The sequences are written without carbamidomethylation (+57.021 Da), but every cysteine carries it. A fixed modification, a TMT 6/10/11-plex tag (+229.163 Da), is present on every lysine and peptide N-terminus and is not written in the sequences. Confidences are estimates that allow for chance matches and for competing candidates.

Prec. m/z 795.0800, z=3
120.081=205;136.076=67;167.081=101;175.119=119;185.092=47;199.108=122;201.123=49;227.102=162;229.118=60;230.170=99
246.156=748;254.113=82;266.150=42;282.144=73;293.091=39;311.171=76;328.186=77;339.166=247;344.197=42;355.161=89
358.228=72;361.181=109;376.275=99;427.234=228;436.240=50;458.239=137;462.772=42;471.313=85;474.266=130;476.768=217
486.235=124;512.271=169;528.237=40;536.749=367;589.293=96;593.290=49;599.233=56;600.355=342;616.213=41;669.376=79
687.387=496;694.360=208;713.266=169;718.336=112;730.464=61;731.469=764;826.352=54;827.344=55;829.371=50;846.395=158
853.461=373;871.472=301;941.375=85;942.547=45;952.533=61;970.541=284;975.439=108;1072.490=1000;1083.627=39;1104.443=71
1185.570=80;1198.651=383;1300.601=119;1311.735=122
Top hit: QLESPSVLDLPEQEDIDAR, very strong, 99%
Elemental formula: C99[13C]4H168N25[15N]O38; Mass error: +2.7 ppm; Matched intensity: 68%; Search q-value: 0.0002; Protein: Carbon monoxide dehydrogenase (E8L03_07460, A0ABX6NDV4); Organism: Oceanidesulfovibrio marinus; Neutral mass: 2382.218 Da; Order not shown by the fragments: P5-S6
Annotated peaks:
120.081=205 = ?;136.076=67 = ?;167.081=101 = SP-H2O internal;175.119=119 = y1;185.092=47 = SP internal;199.108=122 = PE-CO internal;201.123=49 = LD-CO internal;227.102=162 = PE internal;229.118=60 = LD internal;230.170=99 = intact tag
246.156=748 = y2;254.113=82 = ?;266.150=42 = ?;282.144=73 = ?;293.091=39 = ?;311.171=76 = ?;328.186=77 = VLD internal;339.166=247 = ?;344.197=42 = ?;355.161=89 = PEQ internal
358.228=72 = b1;361.181=109 = y3;376.275=99 = ?;427.234=228 = ?;436.240=50 = ?;458.239=137 = ?;462.772=42 = ?;471.313=85 = b2;474.266=130 = y4;476.768=217 = ?
486.235=124 = ?;512.271=169 = PSVLD internal;528.237=40 = y9-NH3++;536.749=367 = y9++;589.293=96 = y5;593.290=49 = y10++;599.233=56 = PEQED internal;600.355=342 = b3;616.213=41 = ?;669.376=79 = b4-H2O
687.387=496 = b4;694.360=208 = ?;713.266=169 = ?;718.336=112 = y6;730.464=61 = ?;731.469=764 = ?;826.352=54 = ?;827.344=55 = ?;829.371=50 = y7-NH3;846.395=158 = y7
853.461=373 = b6-H2O;871.472=301 = b6;941.375=85 = ?;942.547=45 = a7;952.533=61 = b7-H2O;970.541=284 = b7;975.439=108 = y8;1072.490=1000 = y9;1083.627=39 = b8;1104.443=71 = ?
1185.570=80 = y10;1198.651=383 = b9;1300.601=119 = y11;1311.735=122 = b10

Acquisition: Material from Oceanidesulfovibrio marinus was analysed. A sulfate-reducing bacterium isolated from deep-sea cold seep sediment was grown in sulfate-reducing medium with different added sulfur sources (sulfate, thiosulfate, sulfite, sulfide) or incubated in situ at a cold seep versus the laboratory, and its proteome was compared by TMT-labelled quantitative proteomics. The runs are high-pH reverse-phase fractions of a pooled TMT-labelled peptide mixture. Conditions of this sample: run type: fraction series; strain: CS1; material: cells. The sample was digested using trypsin. Instrument used: Q Exactive Plus. Fragmentation used: HCD.